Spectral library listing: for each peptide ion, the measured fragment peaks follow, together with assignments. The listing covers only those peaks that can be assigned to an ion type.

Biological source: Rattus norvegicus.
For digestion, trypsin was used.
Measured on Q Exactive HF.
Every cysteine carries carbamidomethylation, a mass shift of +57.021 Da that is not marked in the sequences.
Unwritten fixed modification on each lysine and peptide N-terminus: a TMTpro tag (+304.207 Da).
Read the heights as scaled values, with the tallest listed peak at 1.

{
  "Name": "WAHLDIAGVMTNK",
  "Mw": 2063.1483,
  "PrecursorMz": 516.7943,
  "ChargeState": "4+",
  "mz": [927.500,1168.642,699.389,1040.584,1111.621,1012.589,451.320,565.362,666.410,110.071,671.394,812.473,305.214,1239.716,548.336,1267.711,1093.609,491.293,649.383,1140.647,784.478,779.440,390.224,233.095,216.098,205.100,215.085,357.177,366.177],
  "int": [1.00,0.54,0.25,0.22,0.19,0.19,0.18,0.18,0.11,0.10,0.09,0.09,0.07,0.06,0.05,0.04,0.04,0.03,0.03,0.02,0.02,0.02,0.01,0.01,0.01,0.01,0.01,0.01,0.01],
  "ann": ["b5","b8","b3","b6","b7","a6","y1","y2","y3","H immonium","a3","b4","cleaved tag","a9","y2-NH3","b9","b7-H2O","b1","y3-NH3","a8","a4","y4-H2O","y4-H2O++","MT internal","TN internal","MT-CO internal","MT-H2O internal","DIAG internal","HLD internal"]
}
Confidence in the match: confident